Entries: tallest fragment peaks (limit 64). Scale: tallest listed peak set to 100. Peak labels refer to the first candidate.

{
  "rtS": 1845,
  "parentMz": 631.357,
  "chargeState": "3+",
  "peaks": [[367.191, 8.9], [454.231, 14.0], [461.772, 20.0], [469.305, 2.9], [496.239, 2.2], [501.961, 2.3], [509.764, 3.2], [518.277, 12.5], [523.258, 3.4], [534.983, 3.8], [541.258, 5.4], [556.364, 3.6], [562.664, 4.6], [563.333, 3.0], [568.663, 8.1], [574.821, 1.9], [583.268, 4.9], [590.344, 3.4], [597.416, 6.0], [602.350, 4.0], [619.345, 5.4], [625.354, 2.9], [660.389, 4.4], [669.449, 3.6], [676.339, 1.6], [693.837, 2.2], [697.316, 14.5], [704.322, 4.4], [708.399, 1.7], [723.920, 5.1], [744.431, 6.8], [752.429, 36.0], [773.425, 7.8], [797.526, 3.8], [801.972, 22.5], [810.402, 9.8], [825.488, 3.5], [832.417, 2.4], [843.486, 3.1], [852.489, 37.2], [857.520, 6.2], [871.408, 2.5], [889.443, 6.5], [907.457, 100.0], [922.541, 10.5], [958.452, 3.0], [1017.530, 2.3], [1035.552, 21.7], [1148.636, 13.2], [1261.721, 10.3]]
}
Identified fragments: 496.239 is y4, 583.268 is y5, 697.316 is y6, 810.402 is y7, 907.457 is y8, 454.231 is y8++, 1035.552 is y9, 518.277 is y9++, 1148.636 is y10, 574.821 is y10++, 1261.721 is y11, 723.920 is y12++, 752.429 is y13++, 801.972 is y14++, 534.983 is y14+++, 852.489 is y15++, 568.663 is y15+++, 602.350 is y16+++, 744.431 is b7, 857.520 is b8, 889.443 is y8-H2O, 1017.530 is y9-H2O, 509.764 is y9-NH3++, 843.486 is y15-H2O++, 625.354 is p-H2O+++, 704.322 is int(PLNSEY)
Peptide matches: {"STTVGK(+57.02)LLKPLNSEYGK": "90%"}
PTMs: carbamidomethylation on K6
Formula: C84H142N22O27
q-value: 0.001
Protein: Photosystem II reaction center protein H (psbH, P56780)
Neutral mass: 1891.049 Da
Stretches of unproven order: E14-K17

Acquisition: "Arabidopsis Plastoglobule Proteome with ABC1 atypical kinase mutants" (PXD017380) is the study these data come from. The sample derives from Arabidopsis thaliana. Experimental condition: strain: Col-0; time: 2.5 weeks growth; medium: soil, 16 hour photoperiod. The peptides come from proteins digested with trypsin. These spectra were measured on Q Exactive.